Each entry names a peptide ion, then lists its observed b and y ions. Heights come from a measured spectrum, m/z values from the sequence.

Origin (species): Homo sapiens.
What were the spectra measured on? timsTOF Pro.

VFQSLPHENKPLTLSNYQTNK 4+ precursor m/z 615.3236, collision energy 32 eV
362.203 39 y3
462.235 17 b4
490.262 36 y4
639.838 45 y11(2+)
653.325 100 y5
703.886 73 y12(2+)
767.368 38 y6
825.428 55 y14(2+)
854.400 68 y7
893.958 21 y15(2+)
903.481 71 b16(2+)
942.484 33 y16(2+)
967.484 51 y8
999.026 35 y17(2+)
1042.542 39 y18(2+)
1049.042 44 b18(2+)
1052.516 29 b9
1068.532 30 y9
1181.616 21 y10
1278.669 32 y11
1406.764 14 y12

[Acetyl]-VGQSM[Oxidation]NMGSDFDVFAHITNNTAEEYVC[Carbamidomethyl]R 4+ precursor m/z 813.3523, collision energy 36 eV
335.150 81 y2
434.218 53 y3
597.281 100 y4
726.324 38 y5
735.338 11 y12(2+)
839.386 79 y14(2+)
855.367 77 y6
912.920 52 y15(2+)
926.404 39 y7
962.455 6 y16(2+)

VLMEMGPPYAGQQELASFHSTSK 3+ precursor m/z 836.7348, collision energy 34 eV
335.193 73 y3
344.200 100 b3
473.243 50 b4
489.256 41 y9(2+)
559.283 49 y5
604.283 74 b5
661.305 59 b6
710.347 59 y13(2+)
793.384 40 y7
864.421 61 y8
875.923 57 y16(2+)
924.450 81 y17(2+)
952.961 89 y18(2+)
977.505 6 y9
1018.474 86 b9
1018.481 43 y19(2+)
1083.002 61 y20(2+)
1089.511 61 b10
1148.522 51 y21(2+)
1181.546 32 b22(2+)
1205.064 93 y22(2+)
1234.606 66 y11
1419.686 36 y13
1490.723 6 y14

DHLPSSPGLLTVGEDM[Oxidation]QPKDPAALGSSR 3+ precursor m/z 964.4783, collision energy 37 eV
319.151 46 b6(2+)
837.891 61 y16(2+)
887.425 33 y17(2+)
897.422 35 b17(2+)
937.949 100 y18(2+)
994.491 57 y19(2+)
1001.537 21 y10
1017.536 26 b10
1315.642 19 b26(2+)

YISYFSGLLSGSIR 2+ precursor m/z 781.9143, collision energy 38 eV
277.155 61 b2
364.187 87 b3
375.235 40 y3
432.257 73 y4
519.289 7 y5
632.373 53 y6
674.318 56 b5
745.457 69 y7
761.350 32 b6
802.478 42 y8
889.510 99 y9
1036.579 48 y10
1199.642 100 y11
1286.674 43 y12

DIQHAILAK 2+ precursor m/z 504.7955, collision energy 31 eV
218.150 18 y2
331.234 21 y3
357.177 39 b3
444.318 6 y4
494.236 36 b4
515.355 24 y5
565.273 33 b5
652.414 100 y6
678.357 14 b6
780.473 18 y7
791.441 20 b7
862.478 20 b8